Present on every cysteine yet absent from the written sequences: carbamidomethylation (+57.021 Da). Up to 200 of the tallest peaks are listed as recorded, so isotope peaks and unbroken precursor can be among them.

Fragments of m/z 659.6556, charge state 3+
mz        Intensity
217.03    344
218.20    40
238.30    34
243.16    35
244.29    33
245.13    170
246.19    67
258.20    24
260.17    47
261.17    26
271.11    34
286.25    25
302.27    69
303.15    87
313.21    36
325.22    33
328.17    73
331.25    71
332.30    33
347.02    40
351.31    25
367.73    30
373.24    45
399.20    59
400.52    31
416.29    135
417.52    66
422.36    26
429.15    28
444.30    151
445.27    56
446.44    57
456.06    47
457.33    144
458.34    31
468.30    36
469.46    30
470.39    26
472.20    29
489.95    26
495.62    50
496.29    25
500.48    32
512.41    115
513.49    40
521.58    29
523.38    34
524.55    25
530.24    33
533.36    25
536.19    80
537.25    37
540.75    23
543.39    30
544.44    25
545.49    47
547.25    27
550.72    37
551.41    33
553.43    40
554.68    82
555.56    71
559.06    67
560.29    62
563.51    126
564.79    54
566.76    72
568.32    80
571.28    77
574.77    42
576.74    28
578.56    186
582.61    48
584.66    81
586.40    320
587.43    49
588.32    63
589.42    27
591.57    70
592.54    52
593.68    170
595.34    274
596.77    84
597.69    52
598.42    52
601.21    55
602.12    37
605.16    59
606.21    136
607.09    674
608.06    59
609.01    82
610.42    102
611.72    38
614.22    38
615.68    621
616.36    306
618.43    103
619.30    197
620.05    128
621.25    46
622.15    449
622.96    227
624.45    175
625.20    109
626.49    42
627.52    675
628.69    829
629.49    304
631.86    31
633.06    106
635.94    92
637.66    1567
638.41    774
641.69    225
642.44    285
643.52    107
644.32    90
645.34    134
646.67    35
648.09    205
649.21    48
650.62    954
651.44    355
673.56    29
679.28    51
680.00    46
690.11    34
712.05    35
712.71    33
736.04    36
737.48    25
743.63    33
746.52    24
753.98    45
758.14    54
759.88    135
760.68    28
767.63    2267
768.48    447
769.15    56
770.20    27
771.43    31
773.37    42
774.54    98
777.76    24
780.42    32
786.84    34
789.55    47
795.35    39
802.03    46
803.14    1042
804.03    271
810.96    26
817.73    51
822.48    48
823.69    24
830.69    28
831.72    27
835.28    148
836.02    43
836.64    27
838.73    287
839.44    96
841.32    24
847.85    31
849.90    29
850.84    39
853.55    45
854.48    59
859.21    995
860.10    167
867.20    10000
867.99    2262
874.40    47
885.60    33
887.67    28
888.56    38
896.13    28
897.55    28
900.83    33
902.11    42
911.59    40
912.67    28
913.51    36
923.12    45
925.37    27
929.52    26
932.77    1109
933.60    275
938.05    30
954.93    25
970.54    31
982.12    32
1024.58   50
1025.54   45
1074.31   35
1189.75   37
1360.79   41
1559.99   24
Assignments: 767.63: y(12)++, 803.14: y(13)++, 838.73: y(14)++, 867.20: y(15)++, 932.77: y(16)++, 622.15: y(16)+++, 217.03: a(2)
Best candidate: IMGAAPISEEERENM(ox)KR [high, 90%]
Formula: C80H137N25O29S2
Theoretical neutral mass: 1975.9455 Da
Mass error: -0.3 ppm
Protein: Chorismate synthase (aroC, A6QH17)
Protein positions: 87-103
Organism: Staphylococcus aureus
Stretches of unproven order: P6-R17

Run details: The specimen is from Staphylococcus aureus subsp. aureus str. Newman. The sample: strain: Newman; material: cells; medium: chemically defined medium without methionine; treatment: methionine addition after methionine deprivation; dose: 10 mM methionine; time: 60 min after methionine addition; method: Orbitrap Elite, label-free. Digestion enzyme: trypsin. Fragmentation by CID. Fragment tolerance: 0.5 m/z.